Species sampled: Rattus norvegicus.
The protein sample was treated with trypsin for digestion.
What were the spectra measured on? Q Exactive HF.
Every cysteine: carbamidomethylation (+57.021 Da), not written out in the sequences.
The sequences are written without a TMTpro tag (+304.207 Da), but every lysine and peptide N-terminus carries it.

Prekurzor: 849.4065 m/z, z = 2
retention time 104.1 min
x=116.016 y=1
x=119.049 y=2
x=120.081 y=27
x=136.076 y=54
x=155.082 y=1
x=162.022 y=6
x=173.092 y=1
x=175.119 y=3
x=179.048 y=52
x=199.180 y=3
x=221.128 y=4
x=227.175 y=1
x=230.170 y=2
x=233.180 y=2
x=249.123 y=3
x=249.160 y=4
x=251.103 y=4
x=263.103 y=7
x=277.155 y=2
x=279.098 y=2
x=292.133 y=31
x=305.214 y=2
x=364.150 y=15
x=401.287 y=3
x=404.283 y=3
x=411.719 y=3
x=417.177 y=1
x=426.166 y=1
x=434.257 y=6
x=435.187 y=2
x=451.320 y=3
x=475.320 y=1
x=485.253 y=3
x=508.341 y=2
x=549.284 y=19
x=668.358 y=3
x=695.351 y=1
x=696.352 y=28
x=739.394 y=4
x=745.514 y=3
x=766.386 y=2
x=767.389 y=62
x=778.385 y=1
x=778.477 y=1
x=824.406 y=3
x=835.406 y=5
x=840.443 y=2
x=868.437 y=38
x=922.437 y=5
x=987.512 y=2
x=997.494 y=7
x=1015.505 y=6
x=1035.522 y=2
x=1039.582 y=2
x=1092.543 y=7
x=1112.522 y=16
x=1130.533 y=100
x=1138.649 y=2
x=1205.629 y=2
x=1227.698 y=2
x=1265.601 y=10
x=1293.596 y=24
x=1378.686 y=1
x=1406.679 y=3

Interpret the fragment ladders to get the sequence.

The precursor has m/z 849.4065 and charge 2+, which gives a neutral mass of 1696.798 Da.

b fragments, read from the N-terminus, starting with one proton (1.007):
b1 434.257: +433.250 = E with the terminal +304.21
b2 549.284: +115.027 = D
b3 696.352: +147.068 = F
b4 767.389: +71.037 = A
b5 868.437: +101.048 = T
b6 1015.505: +147.068 = F
b7 1130.533: +115.028 = D
b8 1293.596: +163.063 = Y
b9 1406.679: +113.083 = L/I
How far from the last b ion to MH+ minus water? 273.12 = tentatively C(+57.02) + L/I, or S + W, order unknown

Sequence with mass gaps: EDFATFDYL<gap 273.12>. L stands for leucine or isoleucine, which have the same mass.

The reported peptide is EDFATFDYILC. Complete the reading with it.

273.12 = LC[Carbamidomethyl] (calculated 273.115)
Its calculated mass is 1696.798 Da, and the precursor gives 1696.798.

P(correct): 0.99
Identified fragments: 179.048 y1, 292.133 y2, 434.257 b1, 549.284 b2, 696.352 b3, 767.389 b4, 868.437 b5, 1015.505 b6, 1130.533 b7, 1293.596 b8, 1406.679 b9, 997.494 b6-H2O, 1112.522 b7-H2O, 668.358 a3, 739.394 a4, 840.443 a5, 987.512 a6, 1265.601 a8, 1378.686 a9, 155.082 int(AT-H2O), 173.092 int(AT), 199.180 int(IL-CO), 221.128 int(TF-CO), 227.175 int(IL), 249.123 int(TF), 249.160 int(YI-CO), 251.103 int(DY-CO), 263.103 int(DF), 277.155 int(YI), 279.098 int(DY), 364.150 int(TFD), 426.166 int(FDY), 435.187 int(DFAT), 120.081 imm(F), 136.076 imm(Y), 305.214 whole tag